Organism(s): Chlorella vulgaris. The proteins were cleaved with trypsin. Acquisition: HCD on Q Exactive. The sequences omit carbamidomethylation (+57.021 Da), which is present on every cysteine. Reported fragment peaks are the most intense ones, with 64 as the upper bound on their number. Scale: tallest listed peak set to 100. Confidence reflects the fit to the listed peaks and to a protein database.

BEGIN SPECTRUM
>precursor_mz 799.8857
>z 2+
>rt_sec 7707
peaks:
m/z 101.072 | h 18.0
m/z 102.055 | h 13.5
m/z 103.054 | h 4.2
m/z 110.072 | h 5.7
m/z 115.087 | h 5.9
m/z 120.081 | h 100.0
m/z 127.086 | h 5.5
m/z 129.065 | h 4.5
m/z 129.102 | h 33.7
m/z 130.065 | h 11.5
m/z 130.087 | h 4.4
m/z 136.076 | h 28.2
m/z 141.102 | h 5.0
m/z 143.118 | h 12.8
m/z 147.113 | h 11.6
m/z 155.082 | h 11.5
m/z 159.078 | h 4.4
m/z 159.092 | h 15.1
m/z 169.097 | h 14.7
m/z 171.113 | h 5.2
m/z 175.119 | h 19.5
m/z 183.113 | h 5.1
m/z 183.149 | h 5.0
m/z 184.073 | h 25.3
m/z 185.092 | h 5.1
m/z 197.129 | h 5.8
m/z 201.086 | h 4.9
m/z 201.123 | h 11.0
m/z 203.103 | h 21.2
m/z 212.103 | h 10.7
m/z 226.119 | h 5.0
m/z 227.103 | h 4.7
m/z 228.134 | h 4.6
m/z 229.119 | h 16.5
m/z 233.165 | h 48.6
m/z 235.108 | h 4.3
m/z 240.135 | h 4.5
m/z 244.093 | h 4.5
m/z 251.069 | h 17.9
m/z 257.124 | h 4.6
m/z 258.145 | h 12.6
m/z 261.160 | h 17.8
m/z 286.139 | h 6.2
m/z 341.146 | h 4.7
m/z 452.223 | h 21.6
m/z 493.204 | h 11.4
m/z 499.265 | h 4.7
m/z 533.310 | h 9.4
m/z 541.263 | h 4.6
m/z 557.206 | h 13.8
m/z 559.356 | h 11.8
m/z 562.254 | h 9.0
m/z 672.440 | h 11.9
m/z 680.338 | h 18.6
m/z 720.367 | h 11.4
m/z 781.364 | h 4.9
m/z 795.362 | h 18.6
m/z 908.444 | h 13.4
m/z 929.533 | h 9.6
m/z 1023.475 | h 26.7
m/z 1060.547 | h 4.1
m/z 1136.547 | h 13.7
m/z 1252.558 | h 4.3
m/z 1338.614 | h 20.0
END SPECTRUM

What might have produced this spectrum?
LFSDLDIDLDNYR (very high, 99%)

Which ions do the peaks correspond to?
120.081: imm F, 136.076: imm Y, 175.119: y1, 201.123: internal DL-CO, 229.119: internal DL, 233.165: a2, 235.108: internal FS, 261.160: b2, 452.223: y3, 680.338: y5, 795.362: y6, 908.444: y7, 1023.475: y8, 1136.547: y9, 1338.614: y11

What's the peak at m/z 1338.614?
Ion y11 is the peak at m/z 1338.614: the last 11 residues (SDLDIDLDNYR), charge 1+.

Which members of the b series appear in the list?
b2.

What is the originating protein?
Uncharacterized protein (D9Q98_000573, A0A9D4TYM6), residues 52 to 64.